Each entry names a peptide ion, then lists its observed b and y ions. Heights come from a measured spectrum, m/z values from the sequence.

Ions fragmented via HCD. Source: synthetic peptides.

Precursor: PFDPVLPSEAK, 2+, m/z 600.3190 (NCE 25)
147.113(5.3) [y1] | 218.150(6.5) [y2] | 245.128(43.4) [b2] | 360.155(100.0) [b3] | 420.745(12.5) [y8++] | 434.225(1.2) [y4] | 457.208(2.0) [b4] | 478.258(7.8) [y9++] |
531.277(31.6) [y5] | 556.277(7.0) [b5] | 644.361(9.4) [y6] | 669.361(15.1) [b6] | 743.430(4.3) [y7] | 840.483(83.6) [y8] | 955.509(64.3) [y9] | 982.488(3.4) [b9] |
1053.525(1.9) [b10] | 1102.578(14.3) [y10]

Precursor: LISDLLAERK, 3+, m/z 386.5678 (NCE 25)
147.113(1.3) [y1] | 152.111(0.6) [y2++] | 216.632(0.1) [y3++] | 227.175(9.2) [b2] | 252.150(1.3) [y4++] | 303.214(4.5) [y2] | 308.692(2.8) [y5++] | 314.207(0.4) [b3] |
365.235(17.9) [y6++] | 422.748(6.5) [y7++] | 429.234(8.0) [b4] | 432.257(7.0) [y3] | 466.264(100.0) [y8++] | 503.294(39.3) [y4] | 522.806(33.5) [y9++] | 542.318(1.9) [b5] |
616.378(20.5) [y5] | 655.403(0.1) [b6] | 729.462(5.5) [y6] | 844.489(2.9) [y7] | 855.482(0.1) [b8] | 931.521(2.7) [y8]

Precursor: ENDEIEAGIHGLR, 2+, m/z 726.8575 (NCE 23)
175.119(17.1) [y1] | 345.224(15.5) [y3] | 482.283(53.6) [y4] | 488.162(17.0) [b4] | 547.801(14.6) [y10++] | 605.315(12.1) [y11++] | 652.389(51.4) [y6] | 723.426(45.0) [y7] |
852.469(100.0) [y8] | 965.553(48.1) [y9]

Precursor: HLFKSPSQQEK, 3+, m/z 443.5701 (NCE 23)
147.113(21.4) [y1] | 251.150(69.0) [b2] | 263.660(4.4) [b4++] | 307.176(31.0) [b5++] | 355.703(6.4) [b6++] | 358.682(100.0) [y6++] | 398.219(18.6) [b3] | 399.219(7.2) [b7++] |
402.198(27.3) [y7++] | 404.214(3.6) [y3] | 463.248(2.6) [b8++] | 466.246(12.5) [y8++] | 526.314(29.0) [b4] | 532.273(6.6) [y4] | 539.780(64.7) [y9++] | 591.799(24.3) [b10++] |
596.322(48.8) [y10++] | 613.346(16.3) [b5] | 619.305(26.5) [y5] | 716.357(53.2) [y6] | 803.389(25.6) [y7] | 931.484(2.2) [y8]

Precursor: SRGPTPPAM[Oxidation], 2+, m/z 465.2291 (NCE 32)
166.053(100.0) [y1] | 298.661(20.7) [b6++] | 334.143(16.6) [y3] | 347.188(8.5) [b7++] | 431.196(60.0) [y4] | 499.262(80.9) [b5] | 596.315(9.8) [b6] | 764.405(46.1) [b8]

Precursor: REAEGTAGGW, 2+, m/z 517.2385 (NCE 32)
205.097(76.7) [y1] | 262.119(46.8) [y2] | 286.151(2.1) [b2] | 319.140(11.1) [y3] | 322.654(1.9) [b6++] | 357.188(3.5) [b3] | 358.172(2.1) [b7++] | 386.683(2.6) [b8++] |
390.177(3.3) [y4] | 486.231(13.0) [b4] | 543.252(7.6) [b5] | 548.246(0.8) [y6] | 644.300(25.7) [b6] | 715.337(38.9) [b7] | 772.358(58.2) [b8] | 829.380(100.0) [b9]

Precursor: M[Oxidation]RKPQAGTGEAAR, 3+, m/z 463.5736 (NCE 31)
175.119(15.2) [y1] | 304.144(6.8) [b2] | 317.193(27.3) [y3] | 364.697(10.7) [b6++] | 393.208(6.5) [b7++] | 432.239(12.4) [b3] | 446.236(12.8) [y4] | 479.241(11.9) [y10++] |
503.257(83.1) [y5] | 536.764(6.2) [b10++] | 604.305(40.1) [y6] | 661.326(100.0) [y7] | 732.363(61.1) [y8]

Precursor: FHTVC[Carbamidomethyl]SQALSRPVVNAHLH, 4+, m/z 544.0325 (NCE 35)
136.078(20.1) [y3+++] | 156.077(100.0) [y1] | 269.161(31.7) [y2] | 285.135(76.7) [b2] | 323.144(16.1) [b5++] | 366.660(4.0) [b6++] | 386.182(28.5) [b3] | 406.220(10.8) [y3] |
477.257(10.9) [y4] | 485.251(17.2) [b4] | 510.283(4.5) [y14+++] | 565.315(32.3) [y10++] | 591.300(13.8) [y5] | 621.857(23.6) [y11++] | 644.317(5.1) [b11++] | 645.281(15.3) [b5] |
657.375(38.2) [y12++] | 690.368(8.2) [y6] | 721.405(4.8) [y13++] | 732.313(6.1) [b6] | 742.377(8.4) [b13++] | 764.921(8.3) [y14++] | 844.936(3.8) [y15++] | 860.372(6.0) [b7] |
886.489(7.6) [y8] | 931.409(3.8) [b8]

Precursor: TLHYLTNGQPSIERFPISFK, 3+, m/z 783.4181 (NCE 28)
147.113(19.7) [y1] | 215.139(14.2) [b2] | 294.181(6.7) [y2] | 352.198(77.7) [b3] | 381.213(16.4) [y3] | 447.763(4.6) [y7++] | 515.261(28.5) [b4] | 591.350(6.2) [y5] |
628.345(16.1) [b5] | 660.869(27.2) [y11++] | 753.409(7.9) [y13++] | 810.431(14.7) [y14++] | 860.954(44.6) [y15++] | 900.457(5.8) [b8] | 917.497(73.1) [y16++] | 999.028(100.0) [y17++] |
1028.516(22.9) [b9] | 1067.558(21.7) [y18++] | 1320.731(30.7) [y11]